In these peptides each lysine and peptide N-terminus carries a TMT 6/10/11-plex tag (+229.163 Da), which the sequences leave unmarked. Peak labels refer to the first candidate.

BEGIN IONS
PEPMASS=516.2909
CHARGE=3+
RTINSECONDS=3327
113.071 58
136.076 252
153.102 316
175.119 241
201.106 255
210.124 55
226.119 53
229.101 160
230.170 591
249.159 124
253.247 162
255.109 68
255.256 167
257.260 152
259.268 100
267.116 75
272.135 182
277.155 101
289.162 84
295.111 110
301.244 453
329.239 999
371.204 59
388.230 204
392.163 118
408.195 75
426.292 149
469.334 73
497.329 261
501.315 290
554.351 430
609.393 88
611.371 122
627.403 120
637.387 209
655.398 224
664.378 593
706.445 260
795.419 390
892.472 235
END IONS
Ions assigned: 175.119 y1, 289.162 y2, 388.230 y3, 501.315 y4, 664.378 y5, 795.419 y6, 892.472 y7, 329.239 b1, 426.292 b2, 497.329 b3, 554.351 b4, 655.398 b5, 272.135 y2-NH3, 371.204 y3-NH3, 637.387 b5-H2O, 301.244 a1, 469.334 a3, 627.403 a5, 201.106 PM-CO internal, 226.119 PAG internal, 229.101 PM internal, 249.159 YL-CO internal, 267.116 MY-CO internal, 277.155 YL internal, 295.111 MY internal, 392.163 PMY internal, 408.195 MYL internal, 136.076 imm Y, 230.170 cleaved tag
Possible sequences:
  VPAGTPMYLVNR - 99%
Calculated monoisotopic mass: 1545.8540 Da
Error: -2.0 ppm
Explained intensity: 82%
Bond coverage: 11 of 11
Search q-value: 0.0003
Protein match: p54 protein (p54, O49927)
Organism: Pisum sativum
Order not shown by the fragments: none

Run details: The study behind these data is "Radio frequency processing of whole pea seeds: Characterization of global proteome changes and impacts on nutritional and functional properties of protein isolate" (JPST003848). Taxonomy: Lathyrus oleraceus subsp. oleraceus. The digest was prepared with trypsin. Analysis was carried out on Q Exactive.